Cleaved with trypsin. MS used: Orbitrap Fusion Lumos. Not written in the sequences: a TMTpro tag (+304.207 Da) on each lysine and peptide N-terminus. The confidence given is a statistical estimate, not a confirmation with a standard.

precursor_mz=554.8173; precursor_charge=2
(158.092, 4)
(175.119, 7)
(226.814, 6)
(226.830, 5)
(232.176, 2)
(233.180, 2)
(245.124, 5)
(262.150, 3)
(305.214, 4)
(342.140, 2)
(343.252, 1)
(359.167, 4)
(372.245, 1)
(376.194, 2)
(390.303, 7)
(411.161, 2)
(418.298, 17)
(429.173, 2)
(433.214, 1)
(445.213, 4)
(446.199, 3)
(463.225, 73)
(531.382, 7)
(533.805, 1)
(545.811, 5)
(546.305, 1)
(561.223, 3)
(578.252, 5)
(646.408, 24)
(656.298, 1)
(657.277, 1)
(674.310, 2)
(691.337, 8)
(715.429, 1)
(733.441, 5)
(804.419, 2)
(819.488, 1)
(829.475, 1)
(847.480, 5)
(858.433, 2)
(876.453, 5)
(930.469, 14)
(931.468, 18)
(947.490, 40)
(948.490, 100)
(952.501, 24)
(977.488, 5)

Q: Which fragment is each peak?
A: 175.119 is y1, 262.150 is y2, 376.194 is y3, 463.225 is y4, 578.252 is y5, 691.337 is y6, 418.298 is b1, 531.382 is b2, 646.408 is b3, 733.441 is b4, 847.480 is b5, 158.092 is y1-NH3, 245.124 is y2-NH3, 359.167 is y3-NH3, 445.213 is y4-H2O, 446.199 is y4-NH3, 561.223 is y5-NH3, 674.310 is y6-NH3, 715.429 is b4-H2O, 829.475 is b5-H2O, 390.303 is a1, 819.488 is a5, 545.811 is parent-H2O(2+), 546.305 is parent-NH3(2+), 305.214 is cleaved tag

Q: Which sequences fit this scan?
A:
- IIDSNSR (0.99)